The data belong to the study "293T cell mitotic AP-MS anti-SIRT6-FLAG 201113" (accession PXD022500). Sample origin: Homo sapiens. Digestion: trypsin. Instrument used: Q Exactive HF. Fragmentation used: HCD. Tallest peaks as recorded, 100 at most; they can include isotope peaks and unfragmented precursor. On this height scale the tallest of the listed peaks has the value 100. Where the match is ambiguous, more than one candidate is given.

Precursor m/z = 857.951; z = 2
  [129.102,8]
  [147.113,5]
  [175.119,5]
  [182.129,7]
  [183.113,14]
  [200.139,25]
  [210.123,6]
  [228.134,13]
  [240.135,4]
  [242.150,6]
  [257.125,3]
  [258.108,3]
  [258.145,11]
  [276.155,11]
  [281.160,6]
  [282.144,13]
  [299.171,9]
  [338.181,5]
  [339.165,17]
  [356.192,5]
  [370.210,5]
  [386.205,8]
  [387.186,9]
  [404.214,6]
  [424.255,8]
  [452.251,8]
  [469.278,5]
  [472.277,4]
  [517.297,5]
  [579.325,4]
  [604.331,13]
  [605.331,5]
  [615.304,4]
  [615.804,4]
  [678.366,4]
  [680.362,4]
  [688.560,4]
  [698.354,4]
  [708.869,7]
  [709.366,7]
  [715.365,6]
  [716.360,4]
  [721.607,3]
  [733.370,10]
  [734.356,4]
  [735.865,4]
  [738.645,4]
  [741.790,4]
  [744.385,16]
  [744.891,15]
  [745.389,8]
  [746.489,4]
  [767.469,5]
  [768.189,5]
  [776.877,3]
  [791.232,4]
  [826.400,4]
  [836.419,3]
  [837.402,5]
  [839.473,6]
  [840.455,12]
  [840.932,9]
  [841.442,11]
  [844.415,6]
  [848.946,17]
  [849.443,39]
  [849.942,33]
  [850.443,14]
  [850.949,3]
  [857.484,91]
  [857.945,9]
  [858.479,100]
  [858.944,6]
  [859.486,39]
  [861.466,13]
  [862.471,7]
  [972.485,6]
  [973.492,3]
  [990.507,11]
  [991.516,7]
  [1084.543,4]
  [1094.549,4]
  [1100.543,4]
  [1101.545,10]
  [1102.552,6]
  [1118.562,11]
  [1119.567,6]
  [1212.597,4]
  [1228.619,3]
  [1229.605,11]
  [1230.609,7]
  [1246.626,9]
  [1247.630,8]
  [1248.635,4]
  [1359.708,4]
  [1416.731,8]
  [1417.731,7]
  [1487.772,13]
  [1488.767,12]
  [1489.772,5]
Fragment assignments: y1 = 147.113, y2 = 276.155, y3 = 404.214, y4 = 517.297, y5 = 604.331, y6 = 733.370, y7 = 861.466, y8 = 990.507, y9 = 1118.562, y10 = 1246.626, y11 = 1359.708, y11^2 = 680.362, y12 = 1416.731, y12^2 = 708.869, y13 = 1487.772, y13^2 = 744.385, b2 = 228.134, b3 = 299.171, b4 = 356.192, b5 = 469.278, y1-H2O = 129.102, y2-H2O = 258.145, y3-H2O = 386.205, y3-NH3 = 387.186, y6-H2O = 715.365, y9-NH3 = 1101.545, y10-H2O = 1228.619, y10-NH3 = 1229.605, y10-NH3^2 = 615.304, b2-H2O = 210.123, b3-H2O = 281.160, b3-NH3 = 282.144, b4-H2O = 338.181, b4-NH3 = 339.165, b5-NH3 = 452.251, b6-H2O = 579.325, b8-H2O = 836.419, b8-NH3 = 837.402, b10-NH3 = 1094.549, a2 = 200.139, precursor-H2O^2 = 848.946, precursor-NH3^2 = 849.443, precursor^2 = 857.945, internal LQ = 242.150, internal QQ = 257.125, internal QE = 258.108, internal LQQ = 370.210, y5 isotope = 605.331, y10-NH3^2 isotope = 615.804, y12^2 isotope = 709.366, y13^2 isotope = 744.891, y13^2 2nd isotope = 745.389, precursor-NH3^2 isotope = 849.942, precursor-NH3^2 2nd isotope = 850.443, precursor-NH3^2 3rd isotope = 850.949, y7 isotope = 862.471, y8 isotope = 991.516, y9-NH3 isotope = 1102.552, y9 isotope = 1119.567, y10-NH3 isotope = 1230.609, y10 isotope = 1247.630, y10 2nd isotope = 1248.635, y12 isotope = 1417.731, y13 isotope = 1488.767, y13 2nd isotope = 1489.772
Peptide call: QVAGLQQEKESLQEK
Estimated confidence: 99%
Chemical formula: C72H123N21O27 | Calculated monoisotopic mass: 1713.8897 Da | Backbone bonds with an ion: 13 of 14 | Species: Homo sapiens | Observed mass: 1713.887 Da | Order not shown by the fragments: Q1-V2